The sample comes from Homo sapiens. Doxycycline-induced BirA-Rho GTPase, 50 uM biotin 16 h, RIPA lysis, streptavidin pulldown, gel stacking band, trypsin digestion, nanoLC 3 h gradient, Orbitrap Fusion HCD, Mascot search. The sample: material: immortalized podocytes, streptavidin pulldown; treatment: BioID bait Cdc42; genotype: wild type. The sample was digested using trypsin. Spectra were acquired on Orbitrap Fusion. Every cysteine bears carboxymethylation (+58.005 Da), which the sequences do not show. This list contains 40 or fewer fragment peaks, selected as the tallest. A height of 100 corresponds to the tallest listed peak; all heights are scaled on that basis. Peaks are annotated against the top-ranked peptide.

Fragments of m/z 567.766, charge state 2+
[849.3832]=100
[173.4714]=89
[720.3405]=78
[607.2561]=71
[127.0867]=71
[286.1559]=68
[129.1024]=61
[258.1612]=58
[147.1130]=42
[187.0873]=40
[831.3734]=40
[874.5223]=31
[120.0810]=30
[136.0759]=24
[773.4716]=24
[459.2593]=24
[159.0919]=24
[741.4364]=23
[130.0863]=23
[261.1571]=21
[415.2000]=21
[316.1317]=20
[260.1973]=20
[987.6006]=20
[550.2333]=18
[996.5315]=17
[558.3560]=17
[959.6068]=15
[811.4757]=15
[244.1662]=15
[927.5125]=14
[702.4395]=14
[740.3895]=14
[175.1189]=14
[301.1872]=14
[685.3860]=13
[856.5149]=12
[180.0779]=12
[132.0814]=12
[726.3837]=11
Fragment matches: 147.11 y1 +K, 261.16 y2 +N, 550.23 y5 +GCA, 607.26 y6 +G, 720.34 y7 +L, 849.38 y8 +E, 286.16 b2 +VW, 415.20 b3 +E, 129.10 y1-H2O, 130.09 y1-NH3, 831.37 y8-H2O, 258.16 a2, 316.13 int. WE, 159.09 imm. W
Best hit: VWELGGCANK, probability 99%
PTMs: only the fixed ones
Theoretical neutral mass: 1133.5175 Da
Share of listed intensity explained: 52%
Species: Homo sapiens
Neutral mass: 1133.517 Da
Residues whose order the peaks leave open: V1-W2, G6-A8